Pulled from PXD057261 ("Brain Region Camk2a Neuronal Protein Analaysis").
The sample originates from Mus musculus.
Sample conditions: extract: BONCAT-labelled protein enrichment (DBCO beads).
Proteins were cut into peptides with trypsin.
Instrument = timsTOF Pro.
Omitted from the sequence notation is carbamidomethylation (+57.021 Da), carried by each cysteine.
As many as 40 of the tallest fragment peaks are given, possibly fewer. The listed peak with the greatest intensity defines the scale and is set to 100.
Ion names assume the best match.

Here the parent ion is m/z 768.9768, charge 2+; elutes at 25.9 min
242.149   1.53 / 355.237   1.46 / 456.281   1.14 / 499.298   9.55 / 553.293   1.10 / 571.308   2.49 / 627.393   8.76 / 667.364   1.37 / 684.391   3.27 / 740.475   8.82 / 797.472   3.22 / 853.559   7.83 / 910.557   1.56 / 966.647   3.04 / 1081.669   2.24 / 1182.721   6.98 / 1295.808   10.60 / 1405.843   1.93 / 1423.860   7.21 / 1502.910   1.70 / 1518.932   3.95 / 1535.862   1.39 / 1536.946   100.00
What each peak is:
| m/z | ion |
|---|---|
| 499.298 | y4 |
| 627.393 | y5 |
| 740.475 | y6 |
| 853.559 | y7 |
| 966.647 | y8 |
| 1081.669 | y9 |
| 1182.721 | y10 |
| 1295.808 | y11 |
| 1423.860 | y12 |
| 242.149 | b2 |
| 355.237 | b3 |
| 456.281 | b4 |
| 571.308 | b5 |
| 684.391 | b6 |
| 797.472 | b7 |
| 910.557 | b8 |
| 1405.843 | y12-H2O |
| 553.293 | b5-H2O |
| 667.364 | b6-NH3 |
| 1536.946 | p |
Suggested sequence: LQLTDLLIKPVQR
Certainty: 0.99
Monoisotopic mass: 1535.9399 Da; Error: -0.6 ppm; Backbone bonds with an ion: 9 of 12; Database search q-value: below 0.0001; From protein: Triple functional domain protein (Trio, Q0KL02); Precursor neutral mass: 1535.939 Da; Order not shown by the fragments: P10-R13